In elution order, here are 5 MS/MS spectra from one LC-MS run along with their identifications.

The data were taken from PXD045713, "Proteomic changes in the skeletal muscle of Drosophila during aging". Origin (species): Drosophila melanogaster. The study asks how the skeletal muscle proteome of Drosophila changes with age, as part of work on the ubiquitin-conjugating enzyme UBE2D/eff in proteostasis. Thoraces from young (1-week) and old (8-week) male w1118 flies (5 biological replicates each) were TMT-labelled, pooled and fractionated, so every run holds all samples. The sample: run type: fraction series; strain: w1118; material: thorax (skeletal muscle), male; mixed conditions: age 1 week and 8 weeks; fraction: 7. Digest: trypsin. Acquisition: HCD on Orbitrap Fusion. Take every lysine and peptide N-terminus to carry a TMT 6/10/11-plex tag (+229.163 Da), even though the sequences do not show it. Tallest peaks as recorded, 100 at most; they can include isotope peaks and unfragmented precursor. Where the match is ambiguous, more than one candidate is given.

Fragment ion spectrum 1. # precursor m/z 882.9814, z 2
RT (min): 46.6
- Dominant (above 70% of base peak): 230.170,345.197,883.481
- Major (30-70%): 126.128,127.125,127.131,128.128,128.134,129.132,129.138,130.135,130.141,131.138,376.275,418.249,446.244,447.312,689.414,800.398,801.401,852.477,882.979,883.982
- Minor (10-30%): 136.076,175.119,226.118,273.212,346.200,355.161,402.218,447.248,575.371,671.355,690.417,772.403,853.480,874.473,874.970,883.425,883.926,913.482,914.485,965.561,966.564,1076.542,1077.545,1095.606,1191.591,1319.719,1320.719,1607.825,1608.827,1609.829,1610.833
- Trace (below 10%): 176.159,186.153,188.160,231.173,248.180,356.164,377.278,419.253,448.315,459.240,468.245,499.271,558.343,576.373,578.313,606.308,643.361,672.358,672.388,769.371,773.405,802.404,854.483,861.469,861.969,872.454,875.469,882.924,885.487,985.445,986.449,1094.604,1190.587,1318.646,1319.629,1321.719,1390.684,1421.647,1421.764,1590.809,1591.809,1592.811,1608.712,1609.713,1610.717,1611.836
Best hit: DTPQEIYNQAK, probability 0.99
Mass error: +1.3 ppm | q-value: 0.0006 | Protein: Lipid storage droplets surface-binding protein 2 (Lsd-2, Q9VXY7) | Protein positions: 122-132 | Neutral mass: 1763.948 Da
Matched peaks:
* 126.128 = tag reporter
* 127.125 = tag reporter
* 127.131 = tag reporter
* 128.128 = tag reporter
* 128.134 = tag reporter
* 129.132 = tag reporter
* 129.138 = tag reporter
* 130.135 = tag reporter
* 130.141 = tag reporter
* 131.138 = tag reporter
* 136.076 = imm Y
* 226.118 = PQ internal
* 230.170 = whole tag
* 231.173 = whole tag M+1
* 345.197 = b1
* 346.200 = b1 M+1
* 355.161 = PQE internal
* 356.164 = PQE internal M+1
* 376.275 = y1
* 377.278 = y1 M+1
* 418.249 = a2
* 419.253 = a2 M+1
* 446.244 = b2
* 447.248 = b2 M+1
* 447.312 = y2
* 448.315 = y2 M+1
* 468.245 = PQEI internal
* 558.343 = y3-NH3
* 575.371 = y3
* 576.373 = y3 M+1
* 643.361 = a4
* 671.355 = b4
* 672.358 = b4 M+1
* 672.388 = y4-NH3
* 689.414 = y4
* 690.417 = y4 M+1
* 772.403 = a5
* 773.405 = a5 M+1
* 800.398 = b5
* 801.401 = b5 M+1
* 802.404 = b5 M+2
* 852.477 = y5
* 853.480 = y5 M+1
* 854.483 = y5 M+2
* 874.473 = precursor-NH3 2+
* 874.970 = precursor-NH3 2+ M+1
* 875.469 = precursor-NH3 2+ M+2
* 882.979 = precursor 2+
* 883.481 = precursor 2+ M+1
* 883.982 = precursor 2+ M+2
* 885.487 = a6
* 913.482 = b6
* 914.485 = b6 M+1
* 965.561 = y6
* 966.564 = y6 M+1
* 1076.542 = b7
* 1077.545 = b7 M+1
* 1094.604 = y7
* 1095.606 = y7 M+1
* 1190.587 = b8
* 1191.591 = b8 M+1
* 1318.646 = b9
* 1319.719 = y9
* 1320.719 = y9 M+1
* 1321.719 = y9 M+2

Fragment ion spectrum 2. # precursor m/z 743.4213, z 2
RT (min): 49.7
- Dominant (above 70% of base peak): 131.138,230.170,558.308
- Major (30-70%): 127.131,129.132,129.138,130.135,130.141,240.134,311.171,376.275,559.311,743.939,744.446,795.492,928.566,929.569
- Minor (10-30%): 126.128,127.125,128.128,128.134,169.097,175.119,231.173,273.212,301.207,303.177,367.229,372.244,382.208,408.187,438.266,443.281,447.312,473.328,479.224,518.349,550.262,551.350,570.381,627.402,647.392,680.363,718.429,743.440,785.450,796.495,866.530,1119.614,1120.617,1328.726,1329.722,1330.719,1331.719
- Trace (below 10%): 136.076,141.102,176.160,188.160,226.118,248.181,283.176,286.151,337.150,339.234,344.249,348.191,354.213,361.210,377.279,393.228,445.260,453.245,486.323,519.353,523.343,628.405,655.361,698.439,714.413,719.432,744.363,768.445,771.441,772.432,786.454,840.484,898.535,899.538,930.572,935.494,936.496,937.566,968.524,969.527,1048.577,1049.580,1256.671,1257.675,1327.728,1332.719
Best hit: HALYALVGEQR, probability 0.90
Mass error: -1.5 ppm | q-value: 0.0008 | Protein: Annexin B11 (AnxB11, Q9VXG4) | Protein positions: 499-509 | Neutral mass: 1484.828 Da
Matched peaks:
* 126.128 = tag reporter
* 127.125 = tag reporter
* 127.131 = tag reporter
* 128.128 = tag reporter
* 128.134 = tag reporter
* 129.132 = tag reporter
* 129.138 = tag reporter
* 130.135 = tag reporter
* 130.141 = tag reporter
* 131.138 = tag reporter
* 136.076 = imm Y
* 175.119 = y1
* 230.170 = whole tag
* 231.173 = whole tag M+1
* 286.151 = y2-NH3
* 303.177 = y2
* 339.234 = a1
* 367.229 = b1
* 393.228 = b5 2+
* 438.266 = b2
* 551.350 = b3
* 714.413 = b4
* 772.432 = y7
* 785.450 = b5
* 786.454 = b5 M+1
* 898.535 = b6
* 899.538 = b6 M+1
* 935.494 = y8
* 936.496 = y8 M+1
* 1048.577 = y9
* 1049.580 = y9 M+1
* 1119.614 = y10
* 1120.617 = y10 M+1

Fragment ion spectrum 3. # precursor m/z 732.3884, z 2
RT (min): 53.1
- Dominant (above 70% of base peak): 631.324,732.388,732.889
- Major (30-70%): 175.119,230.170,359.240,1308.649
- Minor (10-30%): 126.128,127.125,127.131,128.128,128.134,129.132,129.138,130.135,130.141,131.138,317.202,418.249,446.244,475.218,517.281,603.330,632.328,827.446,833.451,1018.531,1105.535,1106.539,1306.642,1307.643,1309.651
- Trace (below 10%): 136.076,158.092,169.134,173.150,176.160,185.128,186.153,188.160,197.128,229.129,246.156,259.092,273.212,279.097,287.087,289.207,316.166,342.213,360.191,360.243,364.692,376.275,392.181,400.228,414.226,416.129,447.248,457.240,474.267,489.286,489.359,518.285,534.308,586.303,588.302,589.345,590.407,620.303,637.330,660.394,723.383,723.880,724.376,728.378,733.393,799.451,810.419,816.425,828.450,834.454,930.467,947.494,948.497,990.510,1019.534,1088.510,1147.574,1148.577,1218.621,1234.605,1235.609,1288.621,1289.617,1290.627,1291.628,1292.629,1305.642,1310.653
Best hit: SEANPVYDLAR, probability 0.99
Mass error: +0.2 ppm | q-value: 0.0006 | Protein: DUF753 domain-containing protein (Dmel\CG13492, Q8MLU9) | Protein positions: 992-1002 | Neutral mass: 1462.762 Da
Matched peaks:
* 126.128 = tag reporter
* 127.125 = tag reporter
* 127.131 = tag reporter
* 128.128 = tag reporter
* 128.134 = tag reporter
* 129.132 = tag reporter
* 129.138 = tag reporter
* 130.135 = tag reporter
* 130.141 = tag reporter
* 131.138 = tag reporter
* 136.076 = imm Y
* 158.092 = y1-NH3
* 169.134 = PV-CO internal
* 175.119 = y1
* 185.128 = LA internal
* 197.128 = PV internal
* 229.129 = y2-NH3
* 230.170 = whole tag
* 246.156 = y2
* 279.097 = YD internal
* 289.207 = a1
* 317.202 = b1
* 342.213 = y3-NH3
* 359.240 = y3
* 360.191 = y6-NH3 2+
* 360.243 = y3 M+1
* 392.181 = YDL internal
* 418.249 = a2
* 446.244 = b2
* 447.248 = b2 M+1
* 457.240 = y4-NH3
* 474.267 = y4
* 475.218 = PVYD internal
* 489.286 = a3
* 517.281 = b3
* 518.285 = b3 M+1
* 588.302 = PVYDL internal
* 603.330 = a4
* 620.303 = y5-NH3
* 631.324 = b4
* 632.328 = b4 M+1
* 637.330 = y5
* 723.383 = precursor-H2O 2+
* 723.880 = precursor-NH3 2+
* 724.376 = precursor-NH3 2+ M+1
* 728.378 = b5
* 732.388 = precursor 2+
* 732.889 = precursor 2+ M+1
* 733.393 = precursor 2+ M+2
* 799.451 = a6
* 810.419 = b6-NH3
* 816.425 = y7-NH3
* 827.446 = b6
* 828.450 = b6 M+1
* 833.451 = y7
* 834.454 = y7 M+1
* 930.467 = y8-NH3
* 947.494 = y8
* 948.497 = y8 M+1
* 990.510 = b7
* 1018.531 = y9
* 1019.534 = y9 M+1
* 1088.510 = b8-NH3
* 1105.535 = b8
* 1106.539 = b8 M+1
* 1147.574 = y10
* 1148.577 = y10 M+1
* 1218.621 = b9

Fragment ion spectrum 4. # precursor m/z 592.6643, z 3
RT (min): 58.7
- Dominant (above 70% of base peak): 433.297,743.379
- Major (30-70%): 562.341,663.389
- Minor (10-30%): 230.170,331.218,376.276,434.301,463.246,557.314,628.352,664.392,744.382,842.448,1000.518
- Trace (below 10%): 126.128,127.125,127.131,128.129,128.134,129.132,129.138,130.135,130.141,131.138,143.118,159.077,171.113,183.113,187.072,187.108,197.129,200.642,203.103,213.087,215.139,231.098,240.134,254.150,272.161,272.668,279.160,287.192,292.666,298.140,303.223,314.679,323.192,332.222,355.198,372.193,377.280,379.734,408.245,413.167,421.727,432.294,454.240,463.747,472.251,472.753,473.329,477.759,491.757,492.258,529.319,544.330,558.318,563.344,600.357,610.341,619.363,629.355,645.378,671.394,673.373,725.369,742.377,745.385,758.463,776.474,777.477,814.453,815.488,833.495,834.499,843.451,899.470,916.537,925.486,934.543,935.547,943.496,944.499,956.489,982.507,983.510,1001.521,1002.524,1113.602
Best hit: TPEADVTGLTEGK, probability 0.99
Mass error: -0.4 ppm | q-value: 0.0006 | Protein: Bent, isoform F (bt, D1YSG0) | Protein positions: 3944-3956 | Neutral mass: 1774.971 Da
Matched peaks:
* 126.128 = tag reporter
* 127.125 = tag reporter
* 127.131 = tag reporter
* 128.129 = tag reporter
* 128.134 = tag reporter
* 129.132 = tag reporter
* 129.138 = tag reporter
* 130.135 = tag reporter
* 130.141 = tag reporter
* 131.138 = tag reporter
* 143.118 = GL-CO internal
* 159.077 = TG internal
* 171.113 = GL internal
* 187.072 = AD internal
* 197.129 = LT-H2O internal
* 203.103 = TE-CO internal
* 213.087 = TE-H2O internal
* 215.139 = LT internal
* 230.170 = whole tag
* 231.098 = TE internal
* 254.150 = TGL-H2O internal
* 272.161 = TGL internal
* 272.668 = y3-H2O 2+
* 298.140 = PEA internal
* 303.223 = a1
* 323.192 = y4-H2O 2+
* 331.218 = b1
* 332.222 = b1 M+1
* 376.276 = y1
* 377.280 = y1 M+1
* 379.734 = y5-H2O 2+
* 408.245 = y6-H2O 2+
* 413.167 = PEAD internal
* 433.297 = y2
* 434.301 = y2 M+1
* 529.319 = a3
* 544.330 = y3-H2O
* 557.314 = b3
* 558.318 = b3 M+1
* 562.341 = y3
* 563.344 = y3 M+1
* 600.357 = a4
* 610.341 = y10 2+
* 628.352 = b4
* 629.355 = b4 M+1
* 645.378 = y4-H2O
* 663.389 = y4
* 664.392 = y4 M+1
* 725.369 = b5-H2O
* 743.379 = b5
* 744.382 = b5 M+1
* 745.385 = b5 M+2
* 758.463 = y5-H2O
* 776.474 = y5
* 777.477 = y5 M+1
* 814.453 = a6
* 815.488 = y6-H2O
* 833.495 = y6
* 834.499 = y6 M+1
* 842.448 = b6
* 843.451 = b6 M+1
* 916.537 = y7-H2O
* 925.486 = b7-H2O
* 934.543 = y7
* 935.547 = y7 M+1
* 943.496 = b7
* 944.499 = b7 M+1
* 982.507 = b8-H2O
* 983.510 = b8-H2O M+1
* 1000.518 = b8
* 1001.521 = b8 M+1
* 1002.524 = b8 M+2
* 1113.602 = b9

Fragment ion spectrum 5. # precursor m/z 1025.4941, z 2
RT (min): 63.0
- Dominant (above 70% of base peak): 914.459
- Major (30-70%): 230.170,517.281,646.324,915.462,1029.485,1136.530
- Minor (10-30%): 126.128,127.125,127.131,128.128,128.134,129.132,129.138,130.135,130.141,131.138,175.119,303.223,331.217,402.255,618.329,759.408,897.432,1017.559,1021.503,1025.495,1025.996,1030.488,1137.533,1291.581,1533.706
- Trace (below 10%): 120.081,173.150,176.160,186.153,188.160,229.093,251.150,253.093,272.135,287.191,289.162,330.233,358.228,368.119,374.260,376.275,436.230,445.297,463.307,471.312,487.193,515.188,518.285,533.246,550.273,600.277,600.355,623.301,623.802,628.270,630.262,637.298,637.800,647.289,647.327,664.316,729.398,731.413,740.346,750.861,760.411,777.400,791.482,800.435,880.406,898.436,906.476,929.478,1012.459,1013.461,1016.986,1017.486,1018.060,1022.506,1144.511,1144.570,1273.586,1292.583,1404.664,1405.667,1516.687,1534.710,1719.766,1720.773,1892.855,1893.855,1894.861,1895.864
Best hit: TADEIFDDHLNNFNR, probability 0.99
Mass error: -0.9 ppm | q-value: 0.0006 | Protein: Amphiphysin (Amph, Q7KLE5) | Protein positions: 34-48 | Neutral mass: 2048.974 Da
Matched peaks:
* 120.081 = imm F
* 126.128 = tag reporter
* 127.125 = tag reporter
* 127.131 = tag reporter
* 128.128 = tag reporter
* 128.134 = tag reporter
* 129.132 = tag reporter
* 129.138 = tag reporter
* 130.135 = tag reporter
* 130.141 = tag reporter
* 131.138 = tag reporter
* 175.119 = y1
* 229.093 = NN internal
* 230.170 = whole tag
* 251.150 = HL internal
* 253.093 = DH internal
* 272.135 = y2-NH3
* 289.162 = y2
* 303.223 = a1
* 331.217 = b1
* 368.119 = DDH internal
* 374.260 = a2
* 402.255 = b2
* 436.230 = y3
* 515.188 = FDDH internal
* 517.281 = b3
* 518.285 = b3 M+1
* 533.246 = y4-NH3
* 550.273 = y4
* 618.329 = a4
* 637.298 = b9 2+
* 637.800 = b9 2+ M+1
* 646.324 = b4
* 647.289 = y5-NH3
* 647.327 = b4 M+1
* 664.316 = y5
* 731.413 = a5
* 750.861 = b11 2+
* 759.408 = b5
* 760.411 = b5 M+1
* 777.400 = y6
* 897.432 = y7-NH3
* 898.436 = y7-NH3 M+1
* 906.476 = b6
* 914.459 = y7
* 915.462 = y7 M+1
* 1012.459 = y8-NH3
* 1013.461 = y8-NH3 M+1
* 1016.986 = precursor-NH3 2+
* 1017.486 = precursor-NH3 2+ M+1
* 1021.503 = b7
* 1022.506 = b7 M+1
* 1025.495 = precursor 2+
* 1025.996 = precursor 2+ M+1
* 1029.485 = y8
* 1030.488 = y8 M+1
* 1136.530 = b8
* 1137.533 = b8 M+1
* 1144.511 = y9
* 1273.586 = b9
* 1291.581 = y10
* 1292.583 = y10 M+1
* 1404.664 = y11
* 1405.667 = y11 M+1
* 1516.687 = y12-NH3
* 1533.706 = y12
* 1534.710 = y12 M+1
* 1719.766 = y14
* 1720.773 = y14 M+1